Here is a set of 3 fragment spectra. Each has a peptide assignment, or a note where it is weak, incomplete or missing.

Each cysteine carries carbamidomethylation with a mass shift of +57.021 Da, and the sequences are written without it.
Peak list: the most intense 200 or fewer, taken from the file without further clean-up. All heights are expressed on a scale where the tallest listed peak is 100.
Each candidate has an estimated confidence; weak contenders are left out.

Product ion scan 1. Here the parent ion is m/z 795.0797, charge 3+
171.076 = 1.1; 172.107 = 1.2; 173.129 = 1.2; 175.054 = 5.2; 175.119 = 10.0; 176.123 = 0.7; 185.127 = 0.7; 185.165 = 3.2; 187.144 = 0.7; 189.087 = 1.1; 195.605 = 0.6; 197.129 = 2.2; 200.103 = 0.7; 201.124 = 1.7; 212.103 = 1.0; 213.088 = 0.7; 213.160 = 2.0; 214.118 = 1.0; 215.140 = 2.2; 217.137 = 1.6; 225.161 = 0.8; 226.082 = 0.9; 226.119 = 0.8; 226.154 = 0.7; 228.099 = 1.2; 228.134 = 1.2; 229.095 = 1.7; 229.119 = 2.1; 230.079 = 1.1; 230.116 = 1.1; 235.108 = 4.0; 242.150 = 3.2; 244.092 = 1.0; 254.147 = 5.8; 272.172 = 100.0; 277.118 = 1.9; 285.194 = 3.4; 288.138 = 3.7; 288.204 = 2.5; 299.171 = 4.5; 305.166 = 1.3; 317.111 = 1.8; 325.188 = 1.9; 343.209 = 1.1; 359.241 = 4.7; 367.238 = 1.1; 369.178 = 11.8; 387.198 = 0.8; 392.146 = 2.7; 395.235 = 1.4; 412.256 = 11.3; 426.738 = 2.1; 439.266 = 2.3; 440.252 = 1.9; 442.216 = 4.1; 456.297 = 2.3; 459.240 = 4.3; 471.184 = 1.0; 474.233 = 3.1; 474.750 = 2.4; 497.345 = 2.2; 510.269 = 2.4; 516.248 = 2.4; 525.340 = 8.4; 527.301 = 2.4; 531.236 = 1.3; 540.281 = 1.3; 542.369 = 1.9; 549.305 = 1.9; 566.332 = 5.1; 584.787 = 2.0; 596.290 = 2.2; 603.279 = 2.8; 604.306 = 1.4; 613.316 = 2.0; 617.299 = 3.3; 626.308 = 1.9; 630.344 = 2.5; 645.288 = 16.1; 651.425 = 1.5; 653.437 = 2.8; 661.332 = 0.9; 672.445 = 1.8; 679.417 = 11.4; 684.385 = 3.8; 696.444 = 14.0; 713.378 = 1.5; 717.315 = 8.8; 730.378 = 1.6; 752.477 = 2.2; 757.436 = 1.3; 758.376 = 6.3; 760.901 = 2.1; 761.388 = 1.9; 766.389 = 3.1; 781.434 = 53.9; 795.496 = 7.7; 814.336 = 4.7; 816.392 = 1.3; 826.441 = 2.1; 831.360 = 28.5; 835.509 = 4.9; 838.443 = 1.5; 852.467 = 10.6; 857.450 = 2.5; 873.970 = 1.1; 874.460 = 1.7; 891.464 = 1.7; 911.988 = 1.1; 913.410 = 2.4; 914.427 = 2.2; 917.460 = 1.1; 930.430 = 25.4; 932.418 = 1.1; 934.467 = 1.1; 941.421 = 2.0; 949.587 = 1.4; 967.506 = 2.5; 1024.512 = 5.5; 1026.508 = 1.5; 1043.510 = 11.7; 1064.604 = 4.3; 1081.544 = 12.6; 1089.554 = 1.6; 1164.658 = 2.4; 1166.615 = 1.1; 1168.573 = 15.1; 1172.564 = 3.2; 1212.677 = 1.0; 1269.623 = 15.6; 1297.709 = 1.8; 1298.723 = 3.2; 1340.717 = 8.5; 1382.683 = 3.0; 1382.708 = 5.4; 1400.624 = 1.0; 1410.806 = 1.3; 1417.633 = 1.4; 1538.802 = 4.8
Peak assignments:
ion	m/z
y1	175.119
y2	272.172
y3	387.198
y4	474.233
y5	603.279
y6	717.315
y7	831.360
y8	930.430
y9	1043.510
y10	1172.564
b4	412.256
b5	525.340
b6	696.444
b9	949.587
b10	1064.604
b12	1340.717
y7-NH3	814.336
y8-NH3	913.410
y12-NH3	1417.633
b4-NH3	395.235
b6-NH3	679.417
a5	497.345
internal IV-CO	185.165
internal DP	213.088
internal IV	213.160
internal VN	214.118
internal NE-H2O	226.082
internal NN	229.095
internal LQ	242.150
internal NE	244.092
internal FE	277.118
internal IK(carb)	285.194
internal GLQ	299.171
internal PGVD	369.178
internal DFE	392.146
internal IK(carb)PG	439.266
internal PGVDF	516.248
internal PGVDFE	645.288
y1 isotope	176.123
Assignment: LGLQIK(carb)PGVDFEIVNNESDPR
How sure: probable, 90%

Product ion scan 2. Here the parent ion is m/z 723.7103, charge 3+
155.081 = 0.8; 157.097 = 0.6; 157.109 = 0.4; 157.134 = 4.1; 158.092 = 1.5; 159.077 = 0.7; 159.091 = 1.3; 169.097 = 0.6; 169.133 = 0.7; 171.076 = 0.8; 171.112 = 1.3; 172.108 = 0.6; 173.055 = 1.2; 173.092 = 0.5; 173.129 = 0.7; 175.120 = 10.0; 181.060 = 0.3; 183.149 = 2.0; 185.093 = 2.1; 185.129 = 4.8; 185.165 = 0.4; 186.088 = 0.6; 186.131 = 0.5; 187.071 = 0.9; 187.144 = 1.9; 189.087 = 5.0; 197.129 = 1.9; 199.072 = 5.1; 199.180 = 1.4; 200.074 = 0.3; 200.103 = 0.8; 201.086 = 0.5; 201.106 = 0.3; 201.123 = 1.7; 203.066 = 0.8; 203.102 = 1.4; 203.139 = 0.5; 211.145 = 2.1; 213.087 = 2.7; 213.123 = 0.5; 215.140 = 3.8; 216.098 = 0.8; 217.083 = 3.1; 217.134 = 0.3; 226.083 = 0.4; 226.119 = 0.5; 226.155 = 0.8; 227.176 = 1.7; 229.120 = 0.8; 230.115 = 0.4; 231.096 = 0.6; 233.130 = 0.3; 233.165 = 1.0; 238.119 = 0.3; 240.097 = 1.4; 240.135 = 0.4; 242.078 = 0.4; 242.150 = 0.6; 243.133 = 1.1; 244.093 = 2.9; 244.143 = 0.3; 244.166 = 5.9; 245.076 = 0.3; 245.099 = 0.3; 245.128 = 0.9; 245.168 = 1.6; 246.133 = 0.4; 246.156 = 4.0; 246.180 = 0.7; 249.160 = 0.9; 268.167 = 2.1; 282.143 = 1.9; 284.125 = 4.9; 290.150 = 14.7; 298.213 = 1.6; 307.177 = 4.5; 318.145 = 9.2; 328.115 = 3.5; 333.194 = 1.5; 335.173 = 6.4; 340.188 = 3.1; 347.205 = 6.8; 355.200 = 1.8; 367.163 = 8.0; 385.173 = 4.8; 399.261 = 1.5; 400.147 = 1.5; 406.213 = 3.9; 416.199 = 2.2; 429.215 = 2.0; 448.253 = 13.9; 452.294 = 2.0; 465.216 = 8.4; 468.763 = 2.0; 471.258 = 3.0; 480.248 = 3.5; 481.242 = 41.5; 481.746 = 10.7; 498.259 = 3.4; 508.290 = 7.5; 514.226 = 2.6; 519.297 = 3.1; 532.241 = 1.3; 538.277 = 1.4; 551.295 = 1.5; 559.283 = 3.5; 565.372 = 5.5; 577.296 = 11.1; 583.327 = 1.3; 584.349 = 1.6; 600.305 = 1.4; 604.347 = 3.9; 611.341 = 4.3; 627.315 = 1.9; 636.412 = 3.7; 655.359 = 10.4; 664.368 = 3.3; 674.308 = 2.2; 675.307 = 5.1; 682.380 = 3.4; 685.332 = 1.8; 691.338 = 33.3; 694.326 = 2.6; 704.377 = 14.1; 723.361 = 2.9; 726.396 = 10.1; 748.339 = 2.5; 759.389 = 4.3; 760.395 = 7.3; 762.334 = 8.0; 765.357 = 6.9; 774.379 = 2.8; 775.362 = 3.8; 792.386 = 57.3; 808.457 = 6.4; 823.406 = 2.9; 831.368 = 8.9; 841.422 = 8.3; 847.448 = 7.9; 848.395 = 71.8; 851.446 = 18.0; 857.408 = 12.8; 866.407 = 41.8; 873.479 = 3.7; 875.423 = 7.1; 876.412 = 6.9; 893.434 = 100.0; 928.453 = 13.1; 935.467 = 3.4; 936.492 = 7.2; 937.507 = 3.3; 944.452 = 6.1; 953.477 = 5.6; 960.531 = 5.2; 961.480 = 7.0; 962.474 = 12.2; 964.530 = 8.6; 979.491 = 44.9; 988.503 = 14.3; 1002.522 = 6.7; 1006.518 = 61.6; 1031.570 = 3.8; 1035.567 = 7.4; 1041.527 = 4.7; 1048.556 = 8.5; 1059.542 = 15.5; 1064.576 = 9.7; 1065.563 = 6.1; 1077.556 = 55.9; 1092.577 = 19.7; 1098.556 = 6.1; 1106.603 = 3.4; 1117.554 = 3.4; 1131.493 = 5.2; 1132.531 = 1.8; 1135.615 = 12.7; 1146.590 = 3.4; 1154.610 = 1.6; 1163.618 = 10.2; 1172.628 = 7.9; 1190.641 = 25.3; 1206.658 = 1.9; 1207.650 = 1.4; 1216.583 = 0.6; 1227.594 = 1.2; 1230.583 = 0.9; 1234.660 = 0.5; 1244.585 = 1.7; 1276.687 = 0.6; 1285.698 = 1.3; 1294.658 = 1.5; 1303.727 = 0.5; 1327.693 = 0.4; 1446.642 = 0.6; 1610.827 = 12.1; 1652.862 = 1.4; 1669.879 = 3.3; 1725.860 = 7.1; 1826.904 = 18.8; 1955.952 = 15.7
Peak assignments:
ion	m/z
y1	175.120
y2	246.156
y3	347.205
y4	448.253
y5	577.296
y6	691.338
y7	792.386
y8	893.434
y9	1006.518
y10	1077.556
y11	1190.641
y12	1303.727
b2	335.173
b4++	290.150
b5	694.326
b6	765.357
b7	866.407
b8	979.491
b9	1092.577
b10	1163.618
b11	1276.687
y1-H2O	157.109
y1-NH3	158.092
y5-H2O	559.283
y6-NH3	674.308
y7-H2O	774.379
y7-NH3	775.362
y8-H2O	875.423
y8-NH3	876.412
y9-H2O	988.503
y10-H2O	1059.542
y11-H2O	1172.628
y16-H2O	1669.879
b2-NH3	318.145
b3-NH3	465.216
b6-NH3	748.339
b7-H2O	848.395
b8-H2O	961.480
b8-H2O++	481.242
b9-NH3++	538.277
b10-NH3	1146.590
b17-H2O++	953.477
a2	307.177
a9	1064.576
a10	1135.615
internal AT-H2O	155.081
internal LA-CO	157.134
internal DA-CO	159.077
internal AT	173.092
internal PD-CO	185.093
internal LA	185.129
internal DA	187.071
internal TI-CO	187.144
internal TI-H2O	197.129
internal IL-CO	199.180
internal TT	203.102
internal PD	213.087
internal TI	215.140
internal TN	216.098
internal FP-CO	217.134
internal NE-H2O	226.083
internal IL	227.176
internal ET	231.096
internal NE	244.093
internal FP	245.128
internal PDA	284.125
internal ILA	298.213
internal PDAT	385.173
internal ATIL	399.261
internal PDATI	498.259
internal PDATIL	611.341
internal LA isotope	186.131
b8-H2O++ isotope	481.746
Assignment: K(carb)YFPDATILALTTNETTAR
How sure: uncertain, 50%
Lower-ranked matches: (carb)-KYFPDATILALTTNETTAR - uncertain, 40%

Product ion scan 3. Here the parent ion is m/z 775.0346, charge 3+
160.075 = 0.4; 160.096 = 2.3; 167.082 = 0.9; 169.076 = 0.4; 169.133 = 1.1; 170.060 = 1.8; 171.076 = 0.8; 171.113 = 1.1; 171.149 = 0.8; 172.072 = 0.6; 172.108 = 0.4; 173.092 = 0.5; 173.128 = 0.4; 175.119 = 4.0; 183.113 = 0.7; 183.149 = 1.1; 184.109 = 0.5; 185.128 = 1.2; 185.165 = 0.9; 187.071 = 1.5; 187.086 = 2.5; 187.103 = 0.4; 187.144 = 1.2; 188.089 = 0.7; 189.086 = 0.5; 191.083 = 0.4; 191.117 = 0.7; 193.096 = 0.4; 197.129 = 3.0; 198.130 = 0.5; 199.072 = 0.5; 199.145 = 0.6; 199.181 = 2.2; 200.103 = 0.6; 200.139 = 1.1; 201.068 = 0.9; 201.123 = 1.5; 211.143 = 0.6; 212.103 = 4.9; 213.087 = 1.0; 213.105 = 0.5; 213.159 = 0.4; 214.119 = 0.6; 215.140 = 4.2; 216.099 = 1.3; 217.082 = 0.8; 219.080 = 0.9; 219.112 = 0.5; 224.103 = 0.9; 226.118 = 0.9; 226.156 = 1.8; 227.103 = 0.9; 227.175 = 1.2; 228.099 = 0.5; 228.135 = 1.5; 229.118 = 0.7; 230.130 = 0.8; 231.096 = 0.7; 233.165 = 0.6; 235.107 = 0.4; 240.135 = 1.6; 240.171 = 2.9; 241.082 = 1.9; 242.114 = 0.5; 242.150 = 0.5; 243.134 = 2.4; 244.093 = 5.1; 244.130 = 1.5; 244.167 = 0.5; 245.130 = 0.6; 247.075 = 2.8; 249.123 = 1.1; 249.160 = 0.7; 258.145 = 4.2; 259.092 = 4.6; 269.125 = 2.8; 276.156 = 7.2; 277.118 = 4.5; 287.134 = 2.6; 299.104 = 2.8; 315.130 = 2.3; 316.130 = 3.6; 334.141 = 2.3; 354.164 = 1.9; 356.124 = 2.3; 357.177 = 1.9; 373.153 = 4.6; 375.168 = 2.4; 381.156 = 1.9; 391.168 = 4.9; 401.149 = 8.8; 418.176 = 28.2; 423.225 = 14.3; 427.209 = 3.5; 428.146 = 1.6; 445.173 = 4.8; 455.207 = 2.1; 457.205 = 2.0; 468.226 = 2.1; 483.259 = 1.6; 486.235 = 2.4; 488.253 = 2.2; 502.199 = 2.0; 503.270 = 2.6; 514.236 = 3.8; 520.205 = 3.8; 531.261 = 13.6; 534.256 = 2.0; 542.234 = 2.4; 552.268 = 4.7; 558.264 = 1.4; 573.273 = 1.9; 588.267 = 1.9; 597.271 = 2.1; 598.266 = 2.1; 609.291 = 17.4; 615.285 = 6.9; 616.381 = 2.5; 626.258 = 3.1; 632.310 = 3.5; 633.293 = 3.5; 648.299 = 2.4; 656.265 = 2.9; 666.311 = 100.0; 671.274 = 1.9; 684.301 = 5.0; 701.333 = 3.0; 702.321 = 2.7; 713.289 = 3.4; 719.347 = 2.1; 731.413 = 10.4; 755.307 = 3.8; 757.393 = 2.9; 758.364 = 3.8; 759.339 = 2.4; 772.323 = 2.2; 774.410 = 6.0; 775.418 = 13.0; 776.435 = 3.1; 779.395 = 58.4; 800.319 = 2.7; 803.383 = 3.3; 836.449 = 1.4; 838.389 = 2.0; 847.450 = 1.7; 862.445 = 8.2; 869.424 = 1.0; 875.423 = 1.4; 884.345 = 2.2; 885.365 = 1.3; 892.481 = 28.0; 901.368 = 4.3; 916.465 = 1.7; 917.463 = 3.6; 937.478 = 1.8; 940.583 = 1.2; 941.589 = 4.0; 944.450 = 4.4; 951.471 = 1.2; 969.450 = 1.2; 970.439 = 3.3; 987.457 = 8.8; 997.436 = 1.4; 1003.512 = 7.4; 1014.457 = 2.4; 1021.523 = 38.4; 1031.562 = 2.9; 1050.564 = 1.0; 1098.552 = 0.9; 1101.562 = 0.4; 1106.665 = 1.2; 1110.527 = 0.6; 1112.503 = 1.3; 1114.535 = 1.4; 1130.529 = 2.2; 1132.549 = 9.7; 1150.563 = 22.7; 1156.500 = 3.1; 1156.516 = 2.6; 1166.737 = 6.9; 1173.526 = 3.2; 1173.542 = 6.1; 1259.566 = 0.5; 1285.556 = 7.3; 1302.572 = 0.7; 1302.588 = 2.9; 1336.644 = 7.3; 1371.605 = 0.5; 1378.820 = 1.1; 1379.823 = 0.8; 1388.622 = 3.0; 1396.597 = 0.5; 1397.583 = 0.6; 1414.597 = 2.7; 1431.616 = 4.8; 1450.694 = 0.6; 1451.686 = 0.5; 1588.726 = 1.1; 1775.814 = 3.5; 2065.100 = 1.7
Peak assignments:
ion	m/z
y2	276.156
y3	423.225
y4	552.268
y5	609.291
y6	666.311
y7	779.395
y8	892.481
y9	1021.523
y10	1150.563
y11	1336.644
y12	1450.694
b2	247.075
b3	418.176
b4	531.261
b5	632.310
b6	719.347
b9	987.457
b10	1173.542
b11	1302.588
b12	1431.616
y2-H2O	258.145
y4-H2O	534.256
y6-H2O	648.299
y9-H2O	1003.512
y10-H2O	1132.549
y16-NH3	1775.814
b3-NH3	401.149
b4-NH3	514.236
b5-NH3	615.285
b6-H2O	701.333
b6-NH3	702.321
b7-NH3	759.339
b9-H2O	969.450
b9-NH3	970.439
b10-NH3	1156.516
b11-NH3	1285.556
b12-NH3	1414.597
a2	219.080
a4	503.270
internal TS-H2O	171.076
internal LG	171.113
internal PN-CO	184.109
internal GE	187.071
internal IT-CO	187.144
internal TS	189.086
internal IT-H2O	197.129
internal IL-CO	199.181
internal PN	212.103
internal IT	215.140
internal SGP-H2O	224.103
internal IL	227.175
internal LGG	228.135
internal EE-CO	231.096
internal EE-H2O	241.082
internal SGP	242.114
internal EI	243.134
internal GGE	244.093
internal EF-CO	249.123
internal EE	259.092
internal GPN	269.125
internal EF	277.118
internal DK(carb)	287.134
internal WE	316.130
internal GEF	334.141
internal LGGE	357.177
internal WEE	445.173
internal GPNW	455.207
internal PNWEE	656.265
internal IT-H2O isotope	198.130
internal PN isotope	213.105
y12 isotope	1451.686
Assignment: MDK(carb)ITSGPNWEEILGGEFEK
How sure: probable, 90%

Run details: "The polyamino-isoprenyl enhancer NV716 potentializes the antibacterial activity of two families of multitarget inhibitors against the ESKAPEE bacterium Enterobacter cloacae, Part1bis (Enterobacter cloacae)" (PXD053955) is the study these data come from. The sample was taken from Enterobacter cloacae. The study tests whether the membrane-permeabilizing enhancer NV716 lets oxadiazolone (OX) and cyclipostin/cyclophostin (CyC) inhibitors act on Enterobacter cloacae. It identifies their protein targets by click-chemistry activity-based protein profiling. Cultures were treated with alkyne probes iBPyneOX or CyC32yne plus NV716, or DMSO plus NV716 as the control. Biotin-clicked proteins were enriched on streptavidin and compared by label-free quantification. Digested with trypsin. Recorded on Q Exactive Plus. Multiply charged fragments may be listed at their singly charged m/z, since the data were charge-deconvoluted.